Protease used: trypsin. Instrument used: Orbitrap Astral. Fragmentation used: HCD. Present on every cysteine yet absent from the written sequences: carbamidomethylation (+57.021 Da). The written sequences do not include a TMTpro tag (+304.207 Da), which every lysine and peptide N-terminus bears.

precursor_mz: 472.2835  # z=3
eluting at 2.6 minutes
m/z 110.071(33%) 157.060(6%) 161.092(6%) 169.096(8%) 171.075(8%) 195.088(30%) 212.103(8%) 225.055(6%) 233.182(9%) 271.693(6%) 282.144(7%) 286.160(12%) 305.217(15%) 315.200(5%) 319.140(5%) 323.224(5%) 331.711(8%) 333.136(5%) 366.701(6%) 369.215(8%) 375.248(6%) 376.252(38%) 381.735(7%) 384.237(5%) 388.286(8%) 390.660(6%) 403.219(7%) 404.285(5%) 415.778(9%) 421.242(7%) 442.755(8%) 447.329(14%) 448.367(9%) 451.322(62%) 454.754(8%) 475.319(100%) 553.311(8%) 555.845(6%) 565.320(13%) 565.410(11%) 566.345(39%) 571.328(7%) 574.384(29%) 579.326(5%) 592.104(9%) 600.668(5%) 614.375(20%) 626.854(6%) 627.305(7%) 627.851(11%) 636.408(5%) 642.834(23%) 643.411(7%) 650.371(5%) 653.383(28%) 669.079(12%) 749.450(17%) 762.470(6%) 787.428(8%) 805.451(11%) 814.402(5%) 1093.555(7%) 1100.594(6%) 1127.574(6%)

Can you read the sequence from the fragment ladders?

The precursor is at m/z 472.2835, its charge is 3+, and its neutral mass is 1413.829 Da.

y-ion series, C-terminus onward, starting at 19.018 (water plus a proton):
y1 451.322: +432.304 = K(+304.21)
y2 566.345: +115.023 = D
y3 653.383: +87.038 = S
Spacing between the final y ion and MH+: 761.45 = an unread stretch

b series, N-terminal end first, starting from the mass of a proton (1.007):
b1 376.252: +375.245 = A with the terminal +304.21
b2 475.319: +99.067 = V
b3 574.384: +99.065 = V
b5 762.470: +188.086 = a gap that could be S + T
From the last b ion up to MH+ less water: 634.36 = an unread stretch

Partial sequence: AVV<gap 188.086>SDK.

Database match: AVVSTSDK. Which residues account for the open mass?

188.086: ST, 188.080 by calculation
The peptide's calculated mass is 1413.832 Da.

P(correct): 99%
Identified fragments: 475.32 = b2+, 451.32 = y1+, 566.35 = y2+, 376.25 = b1+, 574.38 = b3+, 653.38 = y3+, 305.22 = intact tag, 447.33 = a2+, 643.41 = b4-H2O+, 762.47 = b5+